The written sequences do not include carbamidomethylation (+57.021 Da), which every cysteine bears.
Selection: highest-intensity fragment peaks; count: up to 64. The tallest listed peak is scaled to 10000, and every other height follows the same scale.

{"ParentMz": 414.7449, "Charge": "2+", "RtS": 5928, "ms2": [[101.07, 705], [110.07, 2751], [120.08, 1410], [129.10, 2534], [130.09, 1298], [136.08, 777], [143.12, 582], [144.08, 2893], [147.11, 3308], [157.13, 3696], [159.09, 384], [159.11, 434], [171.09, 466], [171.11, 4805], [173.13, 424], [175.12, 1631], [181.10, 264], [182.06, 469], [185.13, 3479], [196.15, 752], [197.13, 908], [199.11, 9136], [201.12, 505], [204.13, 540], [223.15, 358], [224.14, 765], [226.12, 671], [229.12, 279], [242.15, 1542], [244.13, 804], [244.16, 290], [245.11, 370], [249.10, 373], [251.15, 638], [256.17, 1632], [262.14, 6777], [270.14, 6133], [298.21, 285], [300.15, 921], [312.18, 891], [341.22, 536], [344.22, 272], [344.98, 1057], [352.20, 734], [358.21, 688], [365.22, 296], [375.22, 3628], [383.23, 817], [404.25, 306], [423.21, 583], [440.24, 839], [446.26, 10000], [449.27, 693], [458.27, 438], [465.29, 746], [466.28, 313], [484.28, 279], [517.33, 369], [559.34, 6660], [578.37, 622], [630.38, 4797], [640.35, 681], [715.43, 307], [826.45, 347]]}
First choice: [Formyl]-GLAIALDK
Match probability: 85%
Other candidates: something else (confidence 15%)
Monoisotopic mass: 827.4753 Da
Explained intensity: 72%
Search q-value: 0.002
Fragment annotation:
- y1-18, 129.10
- y1-17, 130.09
- y1, 147.11
- int(LA-28), 157.13
- a2, 171.11
- b2-18, 181.10
- int(LA), 185.13
- b2, 199.11
- int(LD-28), 201.12
- int(LD), 229.12
- a3, 242.15
- y2-18, 244.13
- y2-17, 245.11
- int(AIA), 256.17
- y2, 262.14
- b3, 270.14
- int(LAI), 298.21
- int(ALD), 300.15
- b4-18, 365.22
- y3, 375.22
- b4, 383.23
- y4, 446.26
- y5, 559.34
- y6, 630.38

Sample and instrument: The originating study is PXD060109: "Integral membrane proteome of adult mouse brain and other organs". In terms of species, the sample is from Mus musculus. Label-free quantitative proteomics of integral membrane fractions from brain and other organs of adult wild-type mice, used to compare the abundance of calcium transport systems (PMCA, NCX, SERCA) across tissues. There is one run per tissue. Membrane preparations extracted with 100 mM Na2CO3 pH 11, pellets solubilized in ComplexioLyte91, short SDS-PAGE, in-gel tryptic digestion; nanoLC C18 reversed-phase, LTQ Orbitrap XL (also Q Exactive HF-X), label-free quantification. Sample details: genotype: wild type; material: kidney; extract: integral membrane fraction (carbonate-extracted); time: adult. Peptides were generated by digestion with trypsin.